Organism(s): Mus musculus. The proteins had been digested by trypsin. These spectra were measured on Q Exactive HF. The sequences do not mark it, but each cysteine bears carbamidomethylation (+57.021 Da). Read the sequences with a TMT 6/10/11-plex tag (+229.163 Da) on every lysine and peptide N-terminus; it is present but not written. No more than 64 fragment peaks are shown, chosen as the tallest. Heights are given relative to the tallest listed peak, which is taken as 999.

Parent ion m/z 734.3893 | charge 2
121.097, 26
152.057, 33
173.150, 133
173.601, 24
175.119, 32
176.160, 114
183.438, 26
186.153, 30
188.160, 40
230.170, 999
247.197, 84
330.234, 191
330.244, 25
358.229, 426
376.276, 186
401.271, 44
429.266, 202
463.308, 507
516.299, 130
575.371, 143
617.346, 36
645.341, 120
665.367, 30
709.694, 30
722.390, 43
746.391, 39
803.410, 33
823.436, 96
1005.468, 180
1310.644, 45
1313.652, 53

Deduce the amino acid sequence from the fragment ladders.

The precursor at m/z 734.3893, charge 2+, has a neutral mass of 1466.764 Da.

y ions in order from the C-terminus, measured from water plus a proton (19.018):
y1 376.276: +357.258 = K(+229.16)
y2 463.308: +87.032 = S
y4 665.367: +202.059 = a mass that would fit A + M, or D + S
y5 722.390: +57.023 = G
y6 823.436: +101.046 = T
Beyond the last y ion, up to the whole peptide (MH+): 644.34 = a stretch of undetermined residues

b ions read from the N-terminal end; the starting point is a proton (1.007):
b1 358.229: +357.222 = Q with the terminal +229.16
b2 429.266: +71.037 = A
b3 516.299: +87.033 = S
b4 645.341: +129.042 = E
b5 746.391: +101.050 = T
b6 803.410: +57.019 = G
b8 1005.468: +202.058 = a mass that would fit A + M, or D + S
Taking water and the last b ion from MH+ leaves 444.29 = a mass that would fit K(+229.16) + S

So far the sequence reads QASETG<gap 202.058>SK, with masses in place of the unread parts.

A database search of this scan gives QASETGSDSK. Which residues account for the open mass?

202.058: SD, 202.059 by calculation
Whole peptide: calculated 1466.762 Da, measured 1466.764.

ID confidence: very high, 99%
Interpreted peaks: 376.276 -> y1, 463.308 -> y2, 665.367 -> y4, 722.390 -> y5, 823.436 -> y6, 358.229 -> b1, 429.266 -> b2, 516.299 -> b3, 645.341 -> b4, 746.391 -> b5, 803.410 -> b6, 1005.468 -> b8, 330.234 -> a1, 401.271 -> a2, 617.346 -> a4, 230.170 -> cleaved tag